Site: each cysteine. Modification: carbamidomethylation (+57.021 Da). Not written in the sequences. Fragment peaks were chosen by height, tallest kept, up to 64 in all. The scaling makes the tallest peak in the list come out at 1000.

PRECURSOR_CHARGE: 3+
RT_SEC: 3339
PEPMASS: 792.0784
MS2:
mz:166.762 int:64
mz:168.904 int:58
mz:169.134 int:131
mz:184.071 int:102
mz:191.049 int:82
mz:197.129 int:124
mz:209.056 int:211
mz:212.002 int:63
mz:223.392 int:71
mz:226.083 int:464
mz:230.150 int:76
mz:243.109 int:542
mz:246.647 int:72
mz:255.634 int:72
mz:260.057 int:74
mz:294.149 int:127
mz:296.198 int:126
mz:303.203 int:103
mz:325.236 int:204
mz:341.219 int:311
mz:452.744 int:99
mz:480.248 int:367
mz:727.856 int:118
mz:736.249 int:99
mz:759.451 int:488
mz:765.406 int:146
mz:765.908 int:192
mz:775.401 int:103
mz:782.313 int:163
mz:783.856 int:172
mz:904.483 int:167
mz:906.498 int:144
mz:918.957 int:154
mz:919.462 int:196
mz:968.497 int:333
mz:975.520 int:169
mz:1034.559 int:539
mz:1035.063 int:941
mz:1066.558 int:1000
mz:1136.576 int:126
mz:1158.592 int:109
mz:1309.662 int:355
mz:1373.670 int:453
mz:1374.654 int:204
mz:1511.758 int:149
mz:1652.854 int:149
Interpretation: NQPVVVLNHPDADAPEVVSVM(+15.99)K
How sure: 0.90
PTMs: oxidation on M21
Cleavages seen: 8 of 21
Measured neutral mass: 2373.213 Da
Residues whose order the peaks leave open: N1-Q2, P3-V4, V6-H9, P10-D13, P15-V18, S19-V20, M21-K22
Annotated peaks: 226.083 is b2-NH3; 230.150 is y2-CH4SO; 243.109 is b2; 294.149 is y2; 296.198 is int(PVV); 452.744 is y8^2+; 480.248 is y4; 904.483 is y8; 918.957 is y17^2+; 919.462 is y17^2+ iso1; 968.497 is y18^2+; 975.520 is y9; 1034.559 is y20-CH4SO^2+; 1035.063 is y20-CH4SO^2+ iso1; 1066.558 is y20^2+; 1309.662 is y13-CH4SO; 1373.670 is y13

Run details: Origin (species): Homo sapiens. Experimental condition: strain: U2OS; treatment: hydroxyurea; time: 2 h; extract: His10-SUMO-2 conjugate purification (denaturing). Proteolysis was carried out with trypsin. How were the ions fragmented? By HCD.